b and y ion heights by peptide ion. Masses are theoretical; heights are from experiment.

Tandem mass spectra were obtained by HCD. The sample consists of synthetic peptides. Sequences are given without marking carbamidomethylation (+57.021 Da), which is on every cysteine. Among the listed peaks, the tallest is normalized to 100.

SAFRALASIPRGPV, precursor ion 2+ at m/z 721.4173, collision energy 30
#1 m_z: 159.0764 h: 6.1 assignment: b2
#2 m_z: 215.1390 h: 30.4 assignment: y2
#3 m_z: 272.1605 h: 12.1 assignment: y3
#4 m_z: 306.1448 h: 8.2 assignment: b3
#5 m_z: 462.2459 h: 31.2 assignment: b4
#6 m_z: 525.3143 h: 46.9 assignment: y5
#7 m_z: 533.2831 h: 31.0 assignment: b5
#8 m_z: 585.8408 h: 100.0 assignment: b11²⁺
#9 m_z: 614.3515 h: 21.3 assignment: b12²⁺
#10 m_z: 638.3984 h: 8.4 assignment: y6
#11 m_z: 662.8779 h: 10.2 assignment: b13²⁺
#12 m_z: 717.4042 h: 8.7 assignment: b7
#13 m_z: 725.4304 h: 22.1 assignment: y7
#14 m_z: 796.4676 h: 33.3 assignment: y8
#15 m_z: 804.4363 h: 11.0 assignment: b8
#16 m_z: 909.5516 h: 25.0 assignment: y9
#17 m_z: 917.5203 h: 61.5 assignment: b9
#18 m_z: 980.5887 h: 36.1 assignment: y10

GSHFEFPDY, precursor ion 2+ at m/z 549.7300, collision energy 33
#1 m_z: 182.0812 h: 100.0 assignment: y1
#2 m_z: 282.1197 h: 27.0 assignment: b3
#3 m_z: 297.1081 h: 6.6 assignment: y2
#4 m_z: 394.1609 h: 24.6 assignment: y3
#5 m_z: 401.6796 h: 2.0 assignment: b7²⁺
#6 m_z: 429.1881 h: 18.7 assignment: b4
#7 m_z: 558.2307 h: 48.4 assignment: b5
#8 m_z: 705.2991 h: 46.5 assignment: b6
#9 m_z: 917.3788 h: 10.1 assignment: b8

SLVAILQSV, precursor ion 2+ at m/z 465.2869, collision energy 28
#1 m_z: 118.0863 h: 48.1 assignment: y1
#2 m_z: 201.1234 h: 100.0 assignment: b2
#3 m_z: 205.1183 h: 74.6 assignment: y2
#4 m_z: 371.2289 h: 41.2 assignment: b4
#5 m_z: 484.3130 h: 36.3 assignment: b5

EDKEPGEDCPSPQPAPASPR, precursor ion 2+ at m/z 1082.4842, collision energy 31
#1 m_z: 175.1190 h: 3.3 assignment: y1
#2 m_z: 245.0768 h: 2.5 assignment: b2
#3 m_z: 272.1717 h: 17.8 assignment: y2
#4 m_z: 359.2037 h: 10.7 assignment: y3
#5 m_z: 373.1718 h: 13.3 assignment: b3
#6 m_z: 430.2408 h: 4.5 assignment: y4
#7 m_z: 502.2144 h: 61.7 assignment: b4
#8 m_z: 527.2936 h: 52.1 assignment: y5
#9 m_z: 598.3307 h: 3.4 assignment: y6
#10 m_z: 632.8088 h: 3.4 assignment: y12²⁺
#11 m_z: 656.2886 h: 2.6 assignment: b6
#12 m_z: 695.3835 h: 70.2 assignment: y7
#13 m_z: 785.3312 h: 2.9 assignment: b7
#14 m_z: 831.8807 h: 100.0 assignment: y16²⁺
#15 m_z: 900.3582 h: 9.4 assignment: b8
#16 m_z: 920.4948 h: 46.9 assignment: y9
#17 m_z: 960.4495 h: 20.2 assignment: y18²⁺
#18 m_z: 1007.5269 h: 9.1 assignment: y10
#19 m_z: 1017.9629 h: 3.5 assignment: y19²⁺
#20 m_z: 1060.3888 h: 5.6 assignment: b9
#21 m_z: 1104.5796 h: 57.6 assignment: y11
#22 m_z: 1244.4736 h: 6.3 assignment: b11
#23 m_z: 1264.6102 h: 41.0 assignment: y12
#24 m_z: 1379.6372 h: 20.4 assignment: y13
#25 m_z: 1469.5850 h: 8.2 assignment: b13
#26 m_z: 1508.6798 h: 3.5 assignment: y14
#27 m_z: 1565.7013 h: 7.4 assignment: y15
#28 m_z: 1637.6748 h: 6.2 assignment: b15
#29 m_z: 1662.7540 h: 89.2 assignment: y16
#30 m_z: 1791.7966 h: 7.3 assignment: y17